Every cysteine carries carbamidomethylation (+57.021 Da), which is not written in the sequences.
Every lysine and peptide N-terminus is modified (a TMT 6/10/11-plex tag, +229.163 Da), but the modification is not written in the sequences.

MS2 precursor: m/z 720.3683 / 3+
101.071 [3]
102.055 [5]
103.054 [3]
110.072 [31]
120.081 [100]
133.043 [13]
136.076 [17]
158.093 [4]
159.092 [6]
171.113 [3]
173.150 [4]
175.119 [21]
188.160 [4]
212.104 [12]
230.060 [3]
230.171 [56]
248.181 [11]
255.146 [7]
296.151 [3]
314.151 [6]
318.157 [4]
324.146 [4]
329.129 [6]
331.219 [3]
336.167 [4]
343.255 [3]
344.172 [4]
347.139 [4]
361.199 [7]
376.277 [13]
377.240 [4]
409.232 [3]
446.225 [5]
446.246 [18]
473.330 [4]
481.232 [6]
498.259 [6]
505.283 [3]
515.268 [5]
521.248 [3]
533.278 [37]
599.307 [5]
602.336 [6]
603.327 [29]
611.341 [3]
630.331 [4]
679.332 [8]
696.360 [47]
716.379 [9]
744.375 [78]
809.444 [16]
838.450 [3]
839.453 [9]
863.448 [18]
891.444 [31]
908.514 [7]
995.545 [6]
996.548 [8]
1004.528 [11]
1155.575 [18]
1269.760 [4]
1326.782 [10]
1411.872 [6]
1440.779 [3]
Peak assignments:
ion	m/z
y1	175.119
y2	361.199
y3	498.259
y4	599.307
y5	696.360
y6	809.444
y7	908.514
y8	995.545
y9	1155.575
b1	331.219
b2	446.246
b3	533.278
b4	630.331
b5	744.375
b6	891.444
b7	1004.528
y1-NH3	158.093
y2-NH3	344.172
y3-NH3	481.232
y5-NH3	679.332
b3-H2O	515.268
a3	505.283
a4	602.336
a5	716.379
a6	863.448
PN internal	212.104
HW-CO internal	296.151
PTH-H2O internal	318.157
HW internal	324.146
CSV-H2O internal	329.129
PTH internal	336.167
CSV internal	347.139
H immonium	110.072
F immonium	120.081
C(cam) immonium	133.043
W immonium	159.092
cleaved tag	230.171
Putative peptide: TDSPNFLCSVLPTHWR
Reliability: 99%
Calculated mass: 2158.0832 Da
Precursor mass error: -0.1 ppm
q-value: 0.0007
Source protein: Runt-related transcription factor 1 (RUNX1, Q01196)

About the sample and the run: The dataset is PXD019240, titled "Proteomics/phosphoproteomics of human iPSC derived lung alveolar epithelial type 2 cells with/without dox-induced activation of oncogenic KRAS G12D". The sample was sourced from Homo sapiens. Sample conditions: strain: iPSC line with NKX2-1 GFP and SFTPC tdTomato reporters; material: iPSC-derived alveolar epithelial type 2 cells; genotype: doxycycline-inducible KRAS G12D in AAVS1; extract: whole proteome; tmt mix: doxycycline vs vehicle. Digest: trypsin. Mass spectrometer: Q Exactive HF-X. Processing: isotope clusters collapsed and converted to charge 1; other peaks left as measured.